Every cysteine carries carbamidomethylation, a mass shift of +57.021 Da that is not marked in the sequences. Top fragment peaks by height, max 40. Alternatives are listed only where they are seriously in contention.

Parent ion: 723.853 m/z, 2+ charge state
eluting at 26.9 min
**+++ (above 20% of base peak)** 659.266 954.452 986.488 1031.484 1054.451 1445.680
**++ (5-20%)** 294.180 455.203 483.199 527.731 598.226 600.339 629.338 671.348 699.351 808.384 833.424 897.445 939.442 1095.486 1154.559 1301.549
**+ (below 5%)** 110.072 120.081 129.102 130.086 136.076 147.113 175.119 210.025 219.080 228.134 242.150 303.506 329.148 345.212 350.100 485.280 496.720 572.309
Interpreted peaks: 147.113 (y1); 294.180 (y2); 483.199 (b4); 598.226 (b5); 939.442 (b8); 1054.451 (b9); 527.731 (b9^2); 129.102 (y1-H2O); 130.086 (y1-NH3); 455.203 (a4); 110.072 (immonium H); 120.081 (immonium F)
Possible sequences:
1. [Gln->pyro-Glu]-QSFHDKVNDVFK, probability 99%
Explained intensity: 21%; Cleavages seen: 6 of 11; Stretches of unproven order: Q1-H4, K6-N8

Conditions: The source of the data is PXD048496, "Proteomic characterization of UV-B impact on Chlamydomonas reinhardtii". Sample from Chlamydomonas reinhardtii. Sample conditions: material: cells, membrane-enriched pellet; treatment: UV-B; time: 16 h; medium: High Salt Medium. The protein sample was treated with trypsin for digestion. The instrument in this experiment was Q Exactive HF.